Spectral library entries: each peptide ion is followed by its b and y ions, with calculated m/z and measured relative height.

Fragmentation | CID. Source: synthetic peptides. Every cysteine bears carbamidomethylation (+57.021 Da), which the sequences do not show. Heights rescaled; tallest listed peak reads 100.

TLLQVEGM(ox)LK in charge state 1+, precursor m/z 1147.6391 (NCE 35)
<pre>
407.232 (10%) "y3"
464.254 (58%) "y4"
555.350 (23%) "b5"
593.296 (34%) "y5"
684.393 (13%) "b6"
692.365 (34%) "y6"
741.414 (30%) "b7"
820.423 (41%) "y7"
888.450 (35%) "b8"
933.507 (33%) "y8"
1001.534 (100%) "b9"
</pre>

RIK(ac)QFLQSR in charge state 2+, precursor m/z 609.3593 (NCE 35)
<pre>
175.119 (9%) "y1"
252.150 (2%) "y4++"
262.151 (11%) "y2"
270.192 (4%) "b2"
284.682 (4%) "b4++"
358.216 (10%) "b5++"
390.210 (8%) "y3"
414.758 (6%) "b6++"
440.298 (21%) "b3"
474.767 (7%) "y7++"
478.787 (6%) "b7++"
503.294 (17%) "y4"
522.303 (3%) "b8++"
531.309 (5%) "y8++"
568.357 (45%) "b4"
650.362 (19%) "y5"
715.425 (73%) "b5"
778.421 (26%) "y6"
828.509 (100%) "b6"
948.526 (50%) "y7"
956.568 (74%) "b7"
1043.600 (46%) "b8"
1061.610 (68%) "y8"
</pre>

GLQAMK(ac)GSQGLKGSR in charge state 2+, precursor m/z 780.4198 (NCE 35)
<pre>
262.151 (2%) "y2"
299.171 (7%) "b3"
319.172 (18%) "y3"
370.208 (9%) "b4"
373.219 (4%) "y7++"
408.208 (5%) "b8++"
447.267 (20%) "y4"
501.249 (8%) "b5"
530.299 (6%) "y10++"
560.352 (6%) "y5"
595.819 (16%) "y11++"
617.373 (24%) "y6"
631.338 (26%) "y12++"
649.848 (1%) "b13++"
671.354 (14%) "b6"
693.364 (2%) "b14++"
695.367 (23%) "y13++"
728.376 (10%) "b7"
745.432 (14%) "y7"
751.909 (4%) "y14++"
815.408 (5%) "b8"
832.464 (20%) "y8"
889.485 (100%) "y9"
943.467 (5%) "b9"
1000.488 (3%) "b10"
1059.591 (57%) "y10"
1113.572 (12%) "b11"
1190.631 (27%) "y11"
1241.667 (6%) "b12"
1261.668 (22%) "y12"
1298.688 (3%) "b13"
1385.721 (6%) "b14"
</pre>

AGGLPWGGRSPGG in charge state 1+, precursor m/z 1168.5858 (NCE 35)
<pre>
473.247 (2%) "y5"
530.268 (4%) "y6"
582.303 (9%) "b6"
587.290 (7%) "y7"
639.325 (5%) "b7"
696.346 (7%) "b8"
773.369 (4%) "y8"
852.448 (100%) "b9"
870.422 (62%) "y9"
939.480 (60%) "b10"
983.506 (9%) "y10"
1036.532 (2%) "b11"
1040.527 (22%) "y11"
1093.554 (21%) "b12"
1097.549 (3%) "y12"
</pre>

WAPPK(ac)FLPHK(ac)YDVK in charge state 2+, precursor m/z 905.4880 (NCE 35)
<pre>
769.403 (2%) "b6"
776.930 (100%) "y12++"
782.901 (1%) "b12++"
812.448 (1%) "y13++"
832.435 (2%) "b13++"
882.487 (4%) "b7"
928.489 (5%) "y7"
1041.573 (2%) "y8"
1188.641 (1%) "y9"
1455.799 (1%) "y11"
1564.795 (3%) "b12"
</pre>

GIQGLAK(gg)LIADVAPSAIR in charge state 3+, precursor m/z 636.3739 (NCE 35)
<pre>
272.166 (9%) "y5++"
288.203 (2%) "y2"
299.171 (4%) "b3"
307.685 (3%) "y6++"
356.193 (7%) "b4"
357.219 (5%) "y7++"
359.240 (1%) "y3"
414.732 (1%) "y8++"
446.272 (7%) "y4"
448.272 (2%) "b8++"
450.251 (4%) "y9++"
469.277 (19%) "b5"
504.814 (6%) "b9++"
506.793 (9%) "y10++"
540.314 (40%) "b6"
543.325 (100%) "y5"
563.335 (8%) "y11++"
597.846 (20%) "b11++"
614.362 (63%) "y6"
647.380 (21%) "b12++"
682.898 (87%) "b13++"
684.404 (11%) "y12++"
713.430 (9%) "y7"
719.922 (15%) "y13++"
731.425 (3%) "b14++"
774.941 (2%) "b15++"
776.464 (10%) "y14++"
782.452 (11%) "b7"
804.975 (26%) "y15++"
810.459 (3%) "b16++"
828.457 (22%) "y8"
867.001 (2%) "b17++"
869.005 (8%) "y16++"
895.536 (9%) "b8"
899.495 (11%) "y9"
1008.620 (6%) "b9"
1012.579 (1%) "y10"
1079.657 (3%) "b10"
1194.684 (2%) "b11"
1364.790 (2%) "b13"
</pre>

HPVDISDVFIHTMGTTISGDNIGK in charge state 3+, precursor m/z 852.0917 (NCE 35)
<pre>
317.218 (2%) "y3"
431.261 (14%) "y4"
432.217 (2%) "b8++"
449.214 (2%) "b4"
562.298 (5%) "b5"
603.310 (25%) "y6"
630.822 (25%) "b11++"
649.330 (5%) "b6"
681.346 (23%) "b12++"
690.342 (48%) "y7"
716.348 (45%) "y14++"
746.866 (32%) "b13++"
764.357 (16%) "b7"
772.891 (7%) "y15++"
775.377 (18%) "b14++"
803.426 (39%) "y8"
825.901 (18%) "b15++"
846.425 (2%) "y16++"
863.426 (7%) "b8"
876.425 (9%) "b16++"
895.959 (43%) "y17++"
904.473 (16%) "y9"
932.967 (14%) "b17++"
953.472 (5%) "y18++"
976.483 (25%) "b18++"
996.988 (11%) "y19++"
1005.521 (18%) "y10"
1010.494 (16%) "b9"
1053.530 (32%) "y20++"
1062.543 (61%) "y11"
1111.044 (23%) "y21++"
1119.528 (7%) "b21++"
1123.578 (25%) "b10"
1160.578 (100%) "y22++"
1176.070 (7%) "b22++"
1193.583 (34%) "y12"
1204.581 (7%) "b23++"
1209.104 (41%) "y23++"
1294.631 (32%) "y13"
1431.690 (9%) "y14"
</pre>

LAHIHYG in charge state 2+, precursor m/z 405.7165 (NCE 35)
<pre>
185.128 (5%) "b2"
239.103 (20%) "y2"
286.669 (2%) "b5++"
313.656 (100%) "y5++"
322.187 (11%) "b3"
349.174 (17%) "y6++"
368.200 (25%) "b6++"
376.162 (6%) "y3"
435.271 (3%) "b4"
489.246 (13%) "y4"
572.330 (23%) "b5"
626.305 (18%) "y5"
697.342 (4%) "y6"
</pre>